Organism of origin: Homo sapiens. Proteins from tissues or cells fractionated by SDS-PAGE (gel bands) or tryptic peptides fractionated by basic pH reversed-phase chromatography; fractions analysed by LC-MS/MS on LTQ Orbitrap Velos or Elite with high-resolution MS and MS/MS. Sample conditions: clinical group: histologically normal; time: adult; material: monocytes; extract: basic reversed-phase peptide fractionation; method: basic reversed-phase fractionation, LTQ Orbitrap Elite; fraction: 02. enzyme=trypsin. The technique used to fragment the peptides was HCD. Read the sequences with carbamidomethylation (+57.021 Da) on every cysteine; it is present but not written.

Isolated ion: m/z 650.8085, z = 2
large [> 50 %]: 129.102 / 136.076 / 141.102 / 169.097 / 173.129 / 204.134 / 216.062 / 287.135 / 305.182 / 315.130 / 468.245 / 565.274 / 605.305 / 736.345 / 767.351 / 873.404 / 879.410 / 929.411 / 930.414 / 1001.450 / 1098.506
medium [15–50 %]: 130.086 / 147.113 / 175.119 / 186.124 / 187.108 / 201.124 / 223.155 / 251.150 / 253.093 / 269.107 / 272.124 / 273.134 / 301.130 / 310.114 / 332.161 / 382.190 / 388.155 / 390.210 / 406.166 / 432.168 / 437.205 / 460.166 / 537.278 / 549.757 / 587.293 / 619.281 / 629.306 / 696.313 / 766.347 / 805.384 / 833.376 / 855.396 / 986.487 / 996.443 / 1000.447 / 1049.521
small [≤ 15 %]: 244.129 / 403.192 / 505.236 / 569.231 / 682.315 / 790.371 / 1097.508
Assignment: (+43.01)-GDVLHMHYTGK
ID confidence: near certain
Alternative assignments: none
PTMs: carbamylation on the N-terminus
Monoisotopic mass: 1299.6030 Da
Intensity explained: 56%
Cleavages seen: 9 of 10
Source protein: Peptidyl-prolyl cis-trans isomerase FKBP2 (FKBP2, P26885)
Position in protein: 49-59
Ion assignments: 873.404 [y7], 204.134 [y2], 315.130 [b3], 305.182 [y3], 287.135 [a3], 736.345 [y6], 468.245 [y4], 565.274 [b5], 129.102 [y1-H2O], 136.076 [immonium Y], 605.305 [y5], 216.062 [b2], 833.376 [b7], 147.113 [y1], 269.107 [HM internal], 986.487 [y8], 696.313 [b6], 437.205 [y7++], 130.086 [y1-NH3], 432.168 [MHY internal], 186.124 [y2-H2O], 301.130 [HY internal], 187.108 [y2-NH3], 382.190 [LHM internal], 587.293 [y5-H2O], 855.396 [y7-H2O], 251.150 [LH internal], 223.155 [LH-CO internal], 273.134 [HY-CO internal], 996.443 [b8], 406.166 [HMH internal], 537.278 [a5], 569.231 [HMHY internal]